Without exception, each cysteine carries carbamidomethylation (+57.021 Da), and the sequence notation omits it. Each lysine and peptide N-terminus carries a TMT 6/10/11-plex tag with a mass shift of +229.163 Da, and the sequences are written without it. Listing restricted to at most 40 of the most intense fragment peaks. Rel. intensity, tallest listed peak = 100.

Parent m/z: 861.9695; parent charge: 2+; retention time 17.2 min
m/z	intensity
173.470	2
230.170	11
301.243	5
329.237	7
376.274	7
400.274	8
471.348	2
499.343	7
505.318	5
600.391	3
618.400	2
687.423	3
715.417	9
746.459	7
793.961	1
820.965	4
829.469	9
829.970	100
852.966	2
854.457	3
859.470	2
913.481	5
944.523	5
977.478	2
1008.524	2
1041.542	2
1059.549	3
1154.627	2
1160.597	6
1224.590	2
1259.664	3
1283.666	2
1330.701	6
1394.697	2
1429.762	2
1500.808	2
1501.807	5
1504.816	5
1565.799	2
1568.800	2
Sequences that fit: {"VAVTDM(ox)DQIEK": "high"}
Mods: oxidation on M6 | Share of listed intensity explained: 85% | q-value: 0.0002 | Protein: peptidylprolyl isomerase (CTHT_0030680, G0S447) | Residues: 620-630 | Taxon: Chaetomium thermophilum | Observed mass: 1721.924 Da | Order not fixed by the main ion series: M6-D7
Annotation: 376.274 = y1, 505.318 = y2, 618.400 = y3, 746.459 = y4, 1008.524 = y6, 1224.590 = y8, 1394.697 = y10, 329.237 = b1, 400.274 = b2, 499.343 = b3, 600.391 = b4, 715.417 = b5, 977.478 = b7, 944.523 = y6-CH4SO, 1059.549 = y7-CH4SO, 1160.597 = y8-CH4SO, 1259.664 = y9-CH4SO, 1330.701 = y10-CH4SO, 913.481 = b7-CH4SO, 1041.542 = b8-CH4SO, 1154.627 = b9-CH4SO, 1283.666 = b10-CH4SO, 301.243 = a1, 471.348 = a3, 687.423 = a5, 829.970 = parent-CH4SO++, 852.966 = parent-H2O++, 230.170 = cleaved tag

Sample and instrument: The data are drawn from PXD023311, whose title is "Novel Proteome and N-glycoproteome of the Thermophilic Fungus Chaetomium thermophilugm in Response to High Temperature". Species sampled: Thermochaetoides thermophila. Recorded for this sample: strain: CGMCC 3.17990; material: mycelium; medium: CCM medium; time: 3 days growth; temperature: 30, 50 and 55 °C mixed in one TMT set; fraction: 9. The proteins had been digested by trypsin. Fragmentation by HCD; spectra measured on Q Exactive Plus.